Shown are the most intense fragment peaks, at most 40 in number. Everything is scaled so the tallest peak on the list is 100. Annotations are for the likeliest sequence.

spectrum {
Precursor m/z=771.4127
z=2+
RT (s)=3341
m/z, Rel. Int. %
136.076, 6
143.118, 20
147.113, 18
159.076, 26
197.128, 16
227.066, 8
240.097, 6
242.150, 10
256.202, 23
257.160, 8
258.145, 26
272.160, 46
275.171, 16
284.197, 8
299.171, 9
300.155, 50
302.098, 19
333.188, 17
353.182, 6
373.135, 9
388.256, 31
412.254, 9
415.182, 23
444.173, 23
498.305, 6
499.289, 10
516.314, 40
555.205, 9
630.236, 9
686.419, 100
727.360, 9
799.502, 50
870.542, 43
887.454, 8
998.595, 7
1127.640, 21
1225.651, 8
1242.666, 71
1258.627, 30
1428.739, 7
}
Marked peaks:
147.113	y1 +K
275.171	y2 +Q
388.256	y3 +L
516.314	y4 +Q
686.419	y6 +GI
799.502	y7 +I
870.542	y8 +A
998.595	y9 +Q
1127.640	y10 +E
1242.666	y11 +D
1428.739	y12 +E[+57.0215]
300.155	b2 +IE[+57.0215]
415.182	b3 +D
257.160	y2-H2O
258.145	y2-NH3
498.305	y4-H2O
499.289	y4-NH3
1225.651	y11-NH3
272.160	a2
242.150	internal IQ
284.197	internal IGI
299.171	internal GIQ
302.098	internal E[+57.0215]D
373.135	internal DEQ
412.254	internal IGIQ
444.173	internal DEQA
Call: IE[+57.0215]DEQAIGIQLQK
Estimated confidence: fair, 70%
Alternatives: [+57.0215]-IEDEQAIGIQLQK - speculative, 20%
The fragments leave the site open.
Protein match: Myosin-2 (Myh2, G3UW82) | Residues: 1101-1113 | Precursor neutral mass: 1540.811 Da

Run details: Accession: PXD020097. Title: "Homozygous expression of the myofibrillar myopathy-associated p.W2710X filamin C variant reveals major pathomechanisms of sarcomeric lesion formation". The specimen is from Mus musculus. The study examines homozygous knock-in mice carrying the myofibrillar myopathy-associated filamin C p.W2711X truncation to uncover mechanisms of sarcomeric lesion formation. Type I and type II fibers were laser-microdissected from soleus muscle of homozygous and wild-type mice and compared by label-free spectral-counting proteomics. Recorded for this sample: material: soleus muscle fiber sarcoplasm, laser-microdissected; extract: tryptic digest. For digestion, trypsin was used. Recorded on Q Exactive.